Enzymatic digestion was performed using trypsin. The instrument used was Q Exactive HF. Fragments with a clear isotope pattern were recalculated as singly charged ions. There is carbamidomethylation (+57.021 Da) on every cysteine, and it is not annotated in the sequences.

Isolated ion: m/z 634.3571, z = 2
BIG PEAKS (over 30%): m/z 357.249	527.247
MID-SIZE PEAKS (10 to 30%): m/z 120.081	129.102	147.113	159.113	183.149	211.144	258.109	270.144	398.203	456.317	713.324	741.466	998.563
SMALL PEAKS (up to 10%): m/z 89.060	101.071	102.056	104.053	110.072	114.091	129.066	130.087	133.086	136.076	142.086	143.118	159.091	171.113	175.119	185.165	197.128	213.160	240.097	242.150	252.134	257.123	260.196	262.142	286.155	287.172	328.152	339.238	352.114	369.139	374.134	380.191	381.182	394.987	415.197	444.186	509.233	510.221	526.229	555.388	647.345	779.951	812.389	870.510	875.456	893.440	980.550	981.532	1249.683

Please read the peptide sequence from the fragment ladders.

The precursor appears at m/z 634.3571 with charge 2+; its neutral mass is 1266.700 Da.

y-ion series, C-terminus onward, starting at 19.018 (water plus a proton):
y1 147.113: +128.095 = K
y2 260.196: +113.083 = L/I
y3 357.249: +97.053 = P
y4 456.317: +99.068 = V
y5 555.388: +99.071 = V
y6 741.466: +186.078 = W
y7 870.510: +129.044 = E
y8 998.563: +128.053 = Q
Last y ion to whole peptide (MH+): 269.14 = a gap (residues unknown)

b series, read from the N-terminus, starting from a proton (1.007):
b1 142.086: +141.079 = L/I with the terminal +27.99
b2 270.144: +128.058 = Q
b3 398.203: +128.059 = Q
b4 527.247: +129.044 = E
b5 713.324: +186.077 = W
b6 812.389: +99.065 = V

[Formyl]-LQQEWVVPLK is the matched peptide, and its calculated mass is 1266.697 Da. Telling L from I takes more than these masses.

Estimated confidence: 85%
Marked peaks: {"Q immonium": 101.071, "E immonium": 102.056, "a1": 114.091, "y1-18": 129.102, "y1-17": 130.087, "b1": 142.086, "y1": 147.113, "W immonium": 159.091, "int. PL-28": 183.149, "int. VP": 197.128, "int. PL": 211.144, "int. QE-18": 240.097, "a2": 242.150, "b2-18": 252.134, "int. QQ": 257.123, "int. QE": 258.109, "y2": 260.196, "b2": 270.144, "int. WV": 286.155, "y3-18": 339.238, "y3": 357.249, "b3-18": 380.191, "b3": 398.203, "int. EWV": 415.197, "int. QEW": 444.186, "y4": 456.317, "b4-18": 509.233, "b4-17": 510.221, "b4": 527.247, "y5": 555.388, "b5": 713.324, "y6": 741.466, "b6": 812.389, "y7": 870.510, "y8-18": 980.550, "y8-17": 981.532, "y8": 998.563}